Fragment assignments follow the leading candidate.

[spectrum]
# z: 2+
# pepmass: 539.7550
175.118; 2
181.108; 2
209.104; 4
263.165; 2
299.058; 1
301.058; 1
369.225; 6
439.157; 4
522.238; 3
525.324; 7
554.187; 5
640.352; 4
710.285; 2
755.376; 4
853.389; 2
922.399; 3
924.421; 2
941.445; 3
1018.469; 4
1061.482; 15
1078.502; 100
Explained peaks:
- y1, 175.118
- y3, 369.225
- y4, 525.324
- y4++, 263.165
- y5, 640.352
- y6, 755.376
- y8, 941.445
- b2, 209.104
- b4, 439.157
- b5, 554.187
- b6, 710.285
- y7-NH3, 853.389
- y8-NH3, 924.421
- a2, 181.108
- p, 1078.502
Candidates:
#1 HADDDRPPR [0.99]
Modifications: none
Chemical formula: C43H67N17O16
Theoretical neutral mass: 1077.4952 Da
Cleavages seen: 7 of 8
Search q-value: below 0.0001
Protein match: Eukaryotic translation initiation factor 3 subunit A (EIF3A, Q14152)
Location: 1011-1019
Taxon: Homo sapiens
Precursor neutral mass: 1077.495 Da

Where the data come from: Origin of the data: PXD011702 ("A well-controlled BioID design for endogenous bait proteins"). Source species: Homo sapiens. The protein sample was treated with trypsin for digestion. Acquisition instrument: Q Exactive. Peaks come from MaxQuant's processed lists, in which most multiply charged fragments are given as 1+.